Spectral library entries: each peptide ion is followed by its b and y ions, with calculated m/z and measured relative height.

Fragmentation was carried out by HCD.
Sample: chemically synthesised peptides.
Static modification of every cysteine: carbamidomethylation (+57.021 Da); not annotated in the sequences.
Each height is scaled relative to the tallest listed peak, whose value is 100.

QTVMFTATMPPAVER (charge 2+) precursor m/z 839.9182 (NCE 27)
175.119;5 [y1]
230.114;12 [b2]
329.182;12 [b3]
460.222;10 [b4]
571.320;5 [y5]
668.373;100 [y6]
799.413;29 [y7]
880.423;2 [b8]
900.461;46 [y8]
971.498;34 [y9]
1072.546;56 [y10]
1219.614;34 [y11]
1350.654;22 [y12]
1449.723;5 [y13]

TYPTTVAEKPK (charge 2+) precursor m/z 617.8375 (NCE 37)
147.113;10 [y1]
244.166;64 [y2]
265.118;29 [b2]
336.208;1 [y6 2+]
362.171;1 [b3]
372.261;39 [y3]
386.732;4 [y7 2+]
437.256;8 [y8 2+]
485.782;68 [y9 2+]
501.303;22 [y4]
567.314;3 [y10 2+]
572.340;72 [y5]
671.409;46 [y6]
772.456;100 [y7]
873.504;77 [y8]
970.557;91 [y9]

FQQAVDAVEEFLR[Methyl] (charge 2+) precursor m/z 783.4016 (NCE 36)
189.135;38 [y1]
276.134;70 [b2]
404.193;25 [b3]
449.287;18 [y3]
475.230;17 [b4]
578.330;17 [y4]
707.372;36 [y5]
806.441;29 [y6]
877.478;55 [y7]
992.505;100 [y8]
1091.573;76 [y9]
1162.610;73 [y10]
1290.669;40 [y11]

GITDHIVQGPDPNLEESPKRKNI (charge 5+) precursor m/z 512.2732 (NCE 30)
132.102;3 [y1]
171.113;16 [b2]
246.145;3 [y2]
374.240;3 [y3]
378.248;5 [y6 2+]
405.235;2 [y10 3+]
421.764;12 [y7 2+]
432.732;2 [b8 2+]
461.243;3 [b9 2+]
475.600;48 [y12 3+]
486.285;15 [y8 2+]
524.246;6 [b5]
530.341;4 [y4]
546.293;7 [y14 3+]
550.807;39 [y9 2+]
565.300;5 [y15 3+]
607.349;46 [y10 2+]
637.330;13 [b6]
664.370;32 [y11 2+]
712.896;100 [y12 2+]
736.399;13 [b7]
755.489;9 [y6]
770.410;11 [y13 2+]
771.405;5 [b21 3+]
818.936;11 [y14 2+]
842.521;7 [y7]
847.447;14 [y15 2+]
864.457;8 [b8]
921.479;4 [b9]
971.563;5 [y8]
1100.606;4 [y9]
1133.559;3 [b11]
1213.690;2 [y10]

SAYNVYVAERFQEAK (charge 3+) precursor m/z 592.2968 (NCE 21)
159.076;19 [b2]
218.150;2 [y2]
322.140;5 [b3]
436.183;3 [b4]
489.754;3 [y8 2+]
535.251;4 [b5]
539.288;6 [y9 2+]
620.820;44 [y10 2+]
670.354;23 [y11 2+]
727.375;48 [y12 2+]
808.907;100 [y13 2+]
814.889;2 [b14 2+]
844.426;5 [y14 2+]

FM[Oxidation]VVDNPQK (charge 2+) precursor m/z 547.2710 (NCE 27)
147.113;5 [y1]
275.171;1 [y2]
295.111;61 [b2]
372.224;18 [y3]
394.180;22 [b3]
473.737;14 [y8 2+]
486.267;15 [y4]
493.248;4 [b4]
601.294;22 [y5]
608.275;4 [b5]
700.362;47 [y6]
722.318;3 [b6]
799.431;100 [y7]
946.466;6 [y8]

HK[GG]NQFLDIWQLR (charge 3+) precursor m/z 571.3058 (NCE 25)
175.119;6 [y1]
288.203;5 [y2]
301.674;7 [y4 2+]
311.656;3 [b4 2+]
358.216;6 [y5 2+]
380.204;2 [b2]
385.191;22 [b5 2+]
416.262;20 [y3]
441.733;18 [b6 2+]
472.272;5 [y7 2+]
499.246;36 [b7 2+]
555.788;10 [b8 2+]
602.341;80 [y4]
622.306;7 [b4]
648.828;3 [b9 2+]
712.857;2 [b10 2+]
715.425;28 [y5]
769.374;22 [b5]
830.452;100 [y6]
882.458;8 [b6]
943.536;33 [y7]
997.485;16 [b7]
1090.604;4 [y8]
1110.569;9 [b8]

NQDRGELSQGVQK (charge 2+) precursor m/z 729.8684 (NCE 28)
147.113;30 [y1]
243.109;8 [b2]
275.171;64 [y2]
358.136;3 [b3]
374.240;10 [y3]
431.261;31 [y4]
514.237;10 [b4]
514.741;3 [b9 2+]
543.252;54 [b10 2+]
551.304;43 [y10 2+]
559.320;12 [y5]
592.786;17 [b11 2+]
608.818;3 [y11 2+]
646.352;19 [y6]
656.816;12 [b12 2+]
672.847;7 [y12 2+]
700.301;25 [b6]
759.436;16 [y7]
813.385;32 [b7]
900.417;20 [b8]
945.500;12 [y9]
1028.476;41 [b9]
1085.497;37 [b10]
1184.565;100 [b11]
1216.628;3 [y11]
1312.624;37 [b12]

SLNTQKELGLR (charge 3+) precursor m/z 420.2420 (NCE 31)
175.119;27 [y1]
201.123;32 [b2]
288.203;6 [y2]
345.224;61 [y3]
358.227;6 [y6 2+]
422.256;8 [y7 2+]
458.309;64 [y4]
472.780;33 [y8 2+]
529.801;100 [y9 2+]
586.343;9 [y10 2+]
587.351;84 [y5]
715.446;76 [y6]
801.410;5 [b7]
843.505;36 [y7]

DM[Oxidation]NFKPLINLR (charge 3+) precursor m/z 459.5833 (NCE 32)
175.119;15 [y1]
263.070;16 [b2]
288.203;7 [y2]
363.237;15 [y6 2+]
375.168;1 [b6 2+]
377.113;8 [b3]
402.246;47 [y3]
427.285;10 [y7 2+]
500.819;1 [y8 2+]
515.330;43 [y4]
524.181;5 [b4]
557.840;9 [y9 2+]
628.414;21 [y5]
725.467;100 [y6]
853.562;6 [y7]
862.413;2 [b7]

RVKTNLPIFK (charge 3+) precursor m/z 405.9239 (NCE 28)
147.113;37 [y1]
243.163;7 [b4 2+]
252.663;25 [y4 2+]
256.177;14 [b2]
294.181;67 [y2]
300.185;8 [b5 2+]
356.727;18 [b6 2+]
384.272;16 [b3]
405.253;46 [b7 2+]
407.265;14 [y3]
461.795;31 [b8 2+]
485.319;7 [b4]
504.318;100 [y4]
535.329;7 [b9 2+]
599.362;21 [b5]
617.402;11 [y5]
712.446;21 [b6]
731.445;8 [y6]
809.499;2 [b7]
832.493;4 [y7]
922.583;6 [b8]

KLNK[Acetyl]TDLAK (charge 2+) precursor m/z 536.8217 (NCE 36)
147.113;98 [y1]
218.150;58 [y2]
242.186;4 [b2]
331.234;42 [y3]
356.229;6 [b3]
371.708;4 [b6 2+]
446.261;17 [y4]
526.335;12 [b4]
547.309;29 [y5]
627.382;4 [b5]
717.414;17 [y6]
742.409;85 [b6]
831.457;100 [y7]
855.493;27 [b7]
926.531;15 [b8]
944.541;73 [y8]